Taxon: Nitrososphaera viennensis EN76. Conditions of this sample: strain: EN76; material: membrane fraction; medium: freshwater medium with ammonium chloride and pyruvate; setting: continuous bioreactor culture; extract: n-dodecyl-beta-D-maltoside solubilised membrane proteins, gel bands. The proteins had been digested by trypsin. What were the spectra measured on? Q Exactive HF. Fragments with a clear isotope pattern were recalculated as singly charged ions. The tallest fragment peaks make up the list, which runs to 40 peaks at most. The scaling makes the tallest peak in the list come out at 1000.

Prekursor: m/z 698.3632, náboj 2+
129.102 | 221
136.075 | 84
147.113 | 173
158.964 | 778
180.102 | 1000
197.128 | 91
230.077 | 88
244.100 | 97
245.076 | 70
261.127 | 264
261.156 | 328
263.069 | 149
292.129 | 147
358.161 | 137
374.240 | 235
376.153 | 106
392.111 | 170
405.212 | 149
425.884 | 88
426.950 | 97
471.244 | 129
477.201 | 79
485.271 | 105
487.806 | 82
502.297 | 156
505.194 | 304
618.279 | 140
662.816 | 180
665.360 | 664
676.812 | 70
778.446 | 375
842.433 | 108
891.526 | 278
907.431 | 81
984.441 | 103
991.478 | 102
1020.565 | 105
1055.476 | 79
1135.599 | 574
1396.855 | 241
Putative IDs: {"IM[+15.9949]DEIIYQINK": "99%"}
Mods: oxidation on M2 | Chemical formula: C62H102N14O20S | Monoisotopic mass: 1394.7116 Da | Precursor mass error: +0.2 ppm | Intensity explained: 62% | Bonds covered: 9 of 10 | Protein: Transmembrane protein (NVIE_008800, A0A060HHR6) | Residues: 17-27 | Protein's organism: Nitrososphaera viennensis | Precursor neutral mass: 1394.712 Da | Order not shown by the fragments: I1-M2
Fragment assignments: 665.360 (y5), 1135.599 (y9), 778.446 (y6), 261.156 (y2), 505.194 (b4), 891.526 (y7), 261.127 (b2), 374.240 (y3), 129.102 (y1-H2O), 147.113 (y1), 392.111 (internal M[+15.9949]DE), 502.297 (y4), 405.212 (internal IYQ), 263.069 (internal M[+15.9949]D), 292.129 (internal YQ), 618.279 (b5), 358.161 (internal DEI), 471.244 (internal DEII), 376.153 (b3), 485.271 (y4-NH3), 1020.565 (y8), 197.128 (b2-CH4SO), 136.075 (Y immonium), 477.201 (a4), 245.076 (internal DE)